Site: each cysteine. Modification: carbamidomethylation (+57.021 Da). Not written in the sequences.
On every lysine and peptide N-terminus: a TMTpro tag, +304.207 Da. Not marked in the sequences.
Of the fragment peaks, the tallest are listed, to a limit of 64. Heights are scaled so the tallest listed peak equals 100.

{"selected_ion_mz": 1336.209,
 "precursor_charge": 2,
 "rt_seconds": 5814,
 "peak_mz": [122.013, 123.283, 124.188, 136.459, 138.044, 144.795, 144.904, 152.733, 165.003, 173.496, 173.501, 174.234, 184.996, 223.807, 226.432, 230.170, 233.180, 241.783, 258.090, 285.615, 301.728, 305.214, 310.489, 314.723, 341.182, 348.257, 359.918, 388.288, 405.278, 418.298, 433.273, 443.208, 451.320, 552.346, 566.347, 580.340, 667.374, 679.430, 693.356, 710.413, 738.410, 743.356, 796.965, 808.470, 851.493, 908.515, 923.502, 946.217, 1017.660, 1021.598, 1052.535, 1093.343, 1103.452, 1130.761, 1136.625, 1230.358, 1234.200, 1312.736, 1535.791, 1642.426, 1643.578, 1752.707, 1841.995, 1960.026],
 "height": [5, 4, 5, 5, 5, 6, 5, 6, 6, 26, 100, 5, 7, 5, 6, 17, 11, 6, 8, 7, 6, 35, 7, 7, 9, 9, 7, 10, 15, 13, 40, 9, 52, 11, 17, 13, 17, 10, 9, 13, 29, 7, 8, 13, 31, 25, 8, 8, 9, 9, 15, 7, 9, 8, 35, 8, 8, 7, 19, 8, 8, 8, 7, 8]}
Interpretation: QFSALGLDPCLLEDELDK (0.99)
Molecular formula: C106[13C]14H193N23[15N]4O38S; Calculated monoisotopic mass: 2670.4072 Da; Bonds covered: 14 of 17; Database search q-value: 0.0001
Fragment annotation: y1+ 451.32, y2+ 566.35, y3+ 679.43, y4+ 808.47, y5+ 923.50, y6+ 1052.54, y10+ 1535.79, b1+ 433.27, b2+ 580.34, b3+ 667.37, b4+ 738.41, b5+ 851.49, b6+ 908.52, b7+ 1021.60, b8+ 1136.63, a1+ 405.28, a2+ 552.35, a4+ 710.41, internal PC 258.09, intact tag 305.21

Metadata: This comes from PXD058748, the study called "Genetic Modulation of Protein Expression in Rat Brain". The sample comes from Rattus norvegicus. Conditions of this sample: material: whole brain. Cleavage enzyme: trypsin. MS instrument: Orbitrap Fusion | fragmentation: HCD.